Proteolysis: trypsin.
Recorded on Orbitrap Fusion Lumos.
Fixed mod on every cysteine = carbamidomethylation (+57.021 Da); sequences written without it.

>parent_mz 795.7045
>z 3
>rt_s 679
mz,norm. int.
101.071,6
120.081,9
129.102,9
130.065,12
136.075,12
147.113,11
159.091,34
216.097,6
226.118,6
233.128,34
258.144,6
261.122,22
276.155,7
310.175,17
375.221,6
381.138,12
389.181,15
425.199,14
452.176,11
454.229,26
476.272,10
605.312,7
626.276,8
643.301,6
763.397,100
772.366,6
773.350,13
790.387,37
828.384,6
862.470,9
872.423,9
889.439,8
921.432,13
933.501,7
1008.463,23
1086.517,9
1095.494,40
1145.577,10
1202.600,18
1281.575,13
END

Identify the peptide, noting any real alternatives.
QDKAEAFVNTWSSMGQETVEK, probability 0.99

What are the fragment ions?
147.113 (y1) | 276.155 (y2) | 375.221 (y3) | 476.272 (y4) | 605.312 (y5) | 921.432 (y8) | 1008.463 (y9) | 1095.494 (y10) | 1281.575 (y11) | 643.301 (b6) | 889.439 (b8) | 129.102 (y1-H2O) | 258.144 (y2-H2O) | 626.276 (b6-NH3) | 772.366 (b7-H2O) | 773.350 (b7-NH3) | 1086.517 (b10-H2O) | 101.071 (a1) | 216.097 (a2) | 120.081 (F immonium) | 159.091 (W immonium)

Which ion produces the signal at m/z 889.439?
The peak at m/z 889.439 is b8: the first 8 residues (QDKAEAFV), charge 1+.

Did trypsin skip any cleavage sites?
Missed cleavages: 1; C-terminal to K3.

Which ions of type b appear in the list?
b6 and b8.